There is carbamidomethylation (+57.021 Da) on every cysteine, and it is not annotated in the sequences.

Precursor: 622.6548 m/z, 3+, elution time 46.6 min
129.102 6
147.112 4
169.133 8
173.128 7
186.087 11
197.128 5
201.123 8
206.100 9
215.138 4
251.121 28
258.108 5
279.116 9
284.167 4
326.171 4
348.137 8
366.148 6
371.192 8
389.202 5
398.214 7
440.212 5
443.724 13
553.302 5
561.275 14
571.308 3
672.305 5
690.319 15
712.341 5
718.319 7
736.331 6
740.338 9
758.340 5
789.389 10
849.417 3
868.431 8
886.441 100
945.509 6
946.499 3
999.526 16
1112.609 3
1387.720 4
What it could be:
  MFSISSTIIPVEYGGHK | very high
Modifications: none
Chemical formula: C85H132N20O25S
Monoisotopic mass: 1864.9393 Da
Error: +1.7 ppm
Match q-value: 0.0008
Observed mass: 1864.943 Da
Stretches of unproven order: M1-F2, S5-T7, G14-H16
Fragment assignments: 147.112 is y1, 398.214 is y4, 561.275 is y5, 690.319 is y6, 789.389 is y7, 886.441 is y8, 443.724 is y8²⁺, 999.526 is y9, 1112.609 is y10, 1387.720 is y13, 279.116 is b2, 366.148 is b3, 129.102 is y1-H2O, 672.305 is y6-H2O, 868.431 is y8-H2O, 348.137 is b3-H2O, 736.331 is b7-H2O, 849.417 is b8-H2O, 251.121 is a2, 169.133 is internal-PV-CO, 173.128 is internal-SI-CO, 197.128 is internal-PV, 201.123 is internal-SI, 215.138 is internal-TI, 326.171 is internal-PVE, 389.202 is internal-ISST

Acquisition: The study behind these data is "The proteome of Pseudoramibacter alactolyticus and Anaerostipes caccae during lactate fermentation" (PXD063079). Organisms in this study: Anaerostipes caccae and Pseudoramibacter alactolyticus. Sample details: material: cells; time: mid-exponential phase. The peptides come from proteins digested with trypsin. The fragmentation method was HCD, and the measurements were made on Q Exactive.